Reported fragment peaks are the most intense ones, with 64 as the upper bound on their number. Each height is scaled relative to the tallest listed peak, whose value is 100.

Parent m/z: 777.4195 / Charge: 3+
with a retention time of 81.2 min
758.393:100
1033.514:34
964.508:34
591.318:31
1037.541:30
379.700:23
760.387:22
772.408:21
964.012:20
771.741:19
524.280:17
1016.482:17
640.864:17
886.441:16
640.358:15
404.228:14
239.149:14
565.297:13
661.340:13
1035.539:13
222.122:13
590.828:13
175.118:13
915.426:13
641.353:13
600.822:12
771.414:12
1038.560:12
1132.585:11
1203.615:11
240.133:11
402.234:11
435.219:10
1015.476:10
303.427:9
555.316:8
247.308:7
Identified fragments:
- 175.118: y1
- 239.149: b2-H2O
- 240.133: b2-NH3
- 379.700: y6++
- 404.228: b3
- 435.219: y7-NH3++
- 524.280: y4
- 590.828: b10-H2O++
- 591.318: b10-NH3++
- 640.358: b11-H2O++
- 640.864: b11-H2O++ iso1
- 661.340: y5
- 758.393: y6
- 771.414: precursor-H2O+++
- 771.741: precursor-NH3+++
- 886.441: y7
- 964.012: y16++
- 964.508: y16++ iso1
- 1016.482: y8-NH3
- 1033.514: y8
- 1037.541: y17++
- 1132.585: y9
- 1203.615: y10
Best hit: QKFPEREIVAVFQPHTFTR (high, 99%)
Mods: none | Molecular formula: C108H164N30O28 | Theoretical neutral mass: 2329.2331 Da | Precursor mass error: +1.5 ppm | Cleavages seen: 10 of 18 | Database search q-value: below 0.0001 | Protein's organism: Bacillus atrophaeus

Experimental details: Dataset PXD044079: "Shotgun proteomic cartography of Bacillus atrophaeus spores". Species of origin: Bacillus atrophaeus ATCC 9372. Proteins were digested with trypsin. MS instrument: Q Exactive HF.